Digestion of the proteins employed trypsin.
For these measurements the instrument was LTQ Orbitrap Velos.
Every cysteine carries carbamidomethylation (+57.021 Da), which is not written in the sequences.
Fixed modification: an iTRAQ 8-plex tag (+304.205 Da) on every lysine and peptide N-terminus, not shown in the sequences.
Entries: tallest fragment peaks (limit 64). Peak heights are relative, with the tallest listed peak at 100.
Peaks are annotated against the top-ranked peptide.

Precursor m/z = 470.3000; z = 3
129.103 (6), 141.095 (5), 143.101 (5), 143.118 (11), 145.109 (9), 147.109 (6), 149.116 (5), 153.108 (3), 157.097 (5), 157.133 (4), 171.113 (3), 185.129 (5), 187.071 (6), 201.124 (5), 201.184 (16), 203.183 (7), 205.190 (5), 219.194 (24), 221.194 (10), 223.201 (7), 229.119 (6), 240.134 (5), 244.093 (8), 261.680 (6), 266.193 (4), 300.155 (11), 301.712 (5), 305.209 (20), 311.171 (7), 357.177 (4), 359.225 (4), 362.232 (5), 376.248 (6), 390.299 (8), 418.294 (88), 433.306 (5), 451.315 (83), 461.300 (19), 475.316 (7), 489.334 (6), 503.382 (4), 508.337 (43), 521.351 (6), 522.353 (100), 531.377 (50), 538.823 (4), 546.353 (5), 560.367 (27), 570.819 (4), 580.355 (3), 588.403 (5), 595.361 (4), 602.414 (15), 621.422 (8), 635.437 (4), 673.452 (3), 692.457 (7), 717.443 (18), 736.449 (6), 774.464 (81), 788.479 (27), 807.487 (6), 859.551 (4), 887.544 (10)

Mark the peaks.
451.315 = y_1 +K, 522.353 = y_2 +A, 261.680 = y_2++, 635.437 = y_3 +L, 692.457 = y_4 +G, 807.487 = y_5 +D, 418.294 = b_1 +I, 531.377 = b_2 +I, 602.414 = b_3 +A, 717.443 = b_4 +D, 774.464 = b_5 +G, 887.544 = b_6 +L, 433.306 = y_1-H2O, 390.299 = a_1, 503.382 = a_2, 859.551 = a_6, 143.118 = internal-GL-CO, 157.133 = internal-IA-CO, 171.113 = internal-GL, 185.129 = internal-IA, 187.071 = internal-AD, 244.093 = internal-ADG, 300.155 = internal-IAD, 357.177 = internal-IADG, 305.209 = cleaved tag

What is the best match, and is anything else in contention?
IIADGLAK
Probability correct: 0.99
Could also be: none close

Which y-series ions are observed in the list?
y1, y2, y3, y4 and y5.

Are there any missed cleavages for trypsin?
Missed sites: 0.

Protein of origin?
Phosphoglycerate kinase (PTTT1_LOCUS21198, A0A8J9S5R0), residues 341 to 348.